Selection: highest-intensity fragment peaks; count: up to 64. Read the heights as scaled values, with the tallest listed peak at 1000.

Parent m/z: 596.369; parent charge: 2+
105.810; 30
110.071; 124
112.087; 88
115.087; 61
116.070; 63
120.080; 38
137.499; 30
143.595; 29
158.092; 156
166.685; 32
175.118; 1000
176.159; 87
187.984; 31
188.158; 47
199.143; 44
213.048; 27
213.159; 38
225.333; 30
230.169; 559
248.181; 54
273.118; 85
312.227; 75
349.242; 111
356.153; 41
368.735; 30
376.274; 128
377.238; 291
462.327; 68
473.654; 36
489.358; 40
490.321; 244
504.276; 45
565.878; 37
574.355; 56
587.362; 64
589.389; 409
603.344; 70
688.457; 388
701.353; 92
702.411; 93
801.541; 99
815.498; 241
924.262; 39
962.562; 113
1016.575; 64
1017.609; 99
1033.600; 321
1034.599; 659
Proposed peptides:
- [TMT6plex]-FLVVITDR, secure
Mods: a TMT 6/10/11-plex tag on the N-terminus
Formula: C53[13C]4H95N12[15N]O14
Calculated mass: 1190.7226 Da
Backbone bonds with an ion: 6 of 7
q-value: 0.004
Source protein: VWFA domain-containing protein (NEMVEDRAFT_v1g207953, A7S7E3)
Precursor neutral mass: 1190.723 Da
Annotated peaks: 112.087 [immonium R-NH3], 120.080 [immonium F], 158.092 [y1-NH3], 175.118 [y1], 199.143 [int. VV], 213.159 [int. LV], 230.169 [tag ion], 273.118 [y2-NH3], 312.227 [int. LVV], 349.242 [a1], 377.238 [b1], 462.327 [a2], 490.321 [b2], 504.276 [y4], 587.362 [precursor-H2O^2+], 589.389 [b3], 603.344 [y5], 688.457 [b4], 702.411 [y6], 801.541 [b5], 815.498 [y7], 1017.609 [b7]

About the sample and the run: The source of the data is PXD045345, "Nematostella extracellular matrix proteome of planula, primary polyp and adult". Taxonomy: Nematostella vectensis. Sample details: material: decellularized mesoglea (extracellular matrix). The protease here was trypsin. Spectra were acquired on Q Exactive.